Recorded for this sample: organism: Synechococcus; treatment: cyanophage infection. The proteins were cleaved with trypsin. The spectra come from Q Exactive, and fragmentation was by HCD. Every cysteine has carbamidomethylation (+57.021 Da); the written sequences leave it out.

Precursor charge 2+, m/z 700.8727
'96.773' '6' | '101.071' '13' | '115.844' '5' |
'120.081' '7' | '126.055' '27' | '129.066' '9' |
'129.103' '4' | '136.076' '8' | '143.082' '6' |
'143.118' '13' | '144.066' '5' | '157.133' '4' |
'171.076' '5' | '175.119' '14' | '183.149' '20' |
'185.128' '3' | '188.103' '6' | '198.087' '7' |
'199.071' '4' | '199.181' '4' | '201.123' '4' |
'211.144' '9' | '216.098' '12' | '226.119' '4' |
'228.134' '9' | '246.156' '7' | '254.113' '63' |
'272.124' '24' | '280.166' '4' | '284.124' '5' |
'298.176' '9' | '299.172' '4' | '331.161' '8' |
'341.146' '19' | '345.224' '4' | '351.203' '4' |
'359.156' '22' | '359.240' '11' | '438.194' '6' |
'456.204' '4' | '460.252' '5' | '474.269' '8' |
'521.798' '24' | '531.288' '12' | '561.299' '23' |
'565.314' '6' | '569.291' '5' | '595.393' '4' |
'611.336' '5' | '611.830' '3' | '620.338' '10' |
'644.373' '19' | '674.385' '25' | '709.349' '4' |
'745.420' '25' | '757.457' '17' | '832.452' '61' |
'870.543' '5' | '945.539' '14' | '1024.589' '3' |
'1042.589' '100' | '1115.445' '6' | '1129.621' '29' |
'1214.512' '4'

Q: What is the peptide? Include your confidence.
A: [Acetyl]-TQSPISALSDLAR
Certainty: 0.99

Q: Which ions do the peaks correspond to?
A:
immonium Q	101.071
b1+	144.066
int(AL-CO)	157.133
y1+	175.119
int(PI-CO)	183.149
int(AL)	185.128
int(QS-CO)	188.103
int(QS-H2O)	198.087
int(IS)	201.123
int(PI)	211.144
int(QS)	216.098
y2+	246.156
b2-H2O+	254.113
b2+	272.124
int(SPI-H2O)	280.166
int(SPI)	298.176
a3+	331.161
b3-H2O+	341.146
b3+	359.156
y3+	359.240
b4-H2O+	438.194
b4+	456.204
y4+	474.269
y10++	521.798
y5+	561.299
y11++	565.314
b5+	569.291
y12-H2O++	620.338
y6+	674.385
b7-H2O+	709.349
y7+	745.420
y8+	832.452
y9+	945.539
y10+	1042.589
y11+	1129.621